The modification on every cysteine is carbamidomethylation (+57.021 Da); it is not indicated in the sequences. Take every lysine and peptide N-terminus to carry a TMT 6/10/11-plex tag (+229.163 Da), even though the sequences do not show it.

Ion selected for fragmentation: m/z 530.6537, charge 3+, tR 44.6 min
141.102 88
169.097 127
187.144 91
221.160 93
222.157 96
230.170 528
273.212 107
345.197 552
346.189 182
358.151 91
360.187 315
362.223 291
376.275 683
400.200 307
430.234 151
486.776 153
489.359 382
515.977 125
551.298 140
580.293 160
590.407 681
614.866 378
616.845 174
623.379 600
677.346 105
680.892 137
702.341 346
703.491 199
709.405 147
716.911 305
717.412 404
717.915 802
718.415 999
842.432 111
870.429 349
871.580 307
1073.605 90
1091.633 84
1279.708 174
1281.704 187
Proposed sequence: DW(+31.99)RPAITIK (90%)
Elemental formula: C67[13C]8H122N16[15N]2O19; Theoretical neutral mass: 1588.9343 Da; Error: +3.1 ppm; Explained intensity: 53%; Backbone bonds with an ion: 6 of 8; Protein: SUMO-conjugating enzyme UBC9 (Ube2i, P63281); Protein's organism: Rattus norvegicus
Assigned peaks:
y1: 376.275
y2: 489.359
y3: 590.407
y4: 703.491
y6: 871.580
y8++: 623.379
b1: 345.197
b3++: 360.187
b7++: 551.298
y8-NH3++: 614.866
b3-NH3: 702.341
b4-NH3++: 400.200
b5-NH3: 870.429
PA-CO internal: 141.102
PA internal: 169.097
intact tag: 230.170

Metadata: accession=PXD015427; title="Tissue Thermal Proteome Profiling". The sample was prepared from Rattus norvegicus. The proteins underwent trypsin digestion. These are HCD spectra acquired on Q Exactive.